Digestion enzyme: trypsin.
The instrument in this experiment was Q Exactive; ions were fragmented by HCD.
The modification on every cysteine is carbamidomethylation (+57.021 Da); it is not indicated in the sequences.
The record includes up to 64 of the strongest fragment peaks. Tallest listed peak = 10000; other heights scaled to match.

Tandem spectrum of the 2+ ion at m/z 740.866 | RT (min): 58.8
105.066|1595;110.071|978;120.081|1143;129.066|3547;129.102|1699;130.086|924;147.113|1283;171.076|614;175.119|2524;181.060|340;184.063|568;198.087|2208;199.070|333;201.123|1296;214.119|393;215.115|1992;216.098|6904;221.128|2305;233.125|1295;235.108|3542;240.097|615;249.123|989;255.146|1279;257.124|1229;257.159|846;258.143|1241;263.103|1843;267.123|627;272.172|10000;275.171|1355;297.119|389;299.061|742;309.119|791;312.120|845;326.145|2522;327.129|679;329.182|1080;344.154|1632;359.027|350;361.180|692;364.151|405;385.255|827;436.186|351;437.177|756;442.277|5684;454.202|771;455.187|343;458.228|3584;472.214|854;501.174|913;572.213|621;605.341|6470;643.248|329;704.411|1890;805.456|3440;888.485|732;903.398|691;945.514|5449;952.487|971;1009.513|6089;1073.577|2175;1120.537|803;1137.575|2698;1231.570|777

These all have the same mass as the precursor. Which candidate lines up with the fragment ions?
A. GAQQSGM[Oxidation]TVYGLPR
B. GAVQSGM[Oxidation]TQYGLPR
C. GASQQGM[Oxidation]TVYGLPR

Final answer: C, GASQQGM[Oxidation]TVYGLPR. Matched ions (b and y): 12 for A, 6 for B and 14 for C.

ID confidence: near certain, 99%
Fragment assignments:
b2 129.066
y1 175.119
b3-18 198.087
int. TV 201.123
b3 216.098
y2-17 255.146
int. QQ 257.124
y2 272.172
b4-18 326.145
b4-17 327.129
b4 344.154
y3 385.255
y4 442.277
b5-18 454.202
b5-17 455.187
b5 472.214
y5 605.341
y6 704.411
y7 805.456
y9-64 945.514
y8 952.487
y9 1009.513
y10-64 1073.577
y10-17 1120.537
y10 1137.575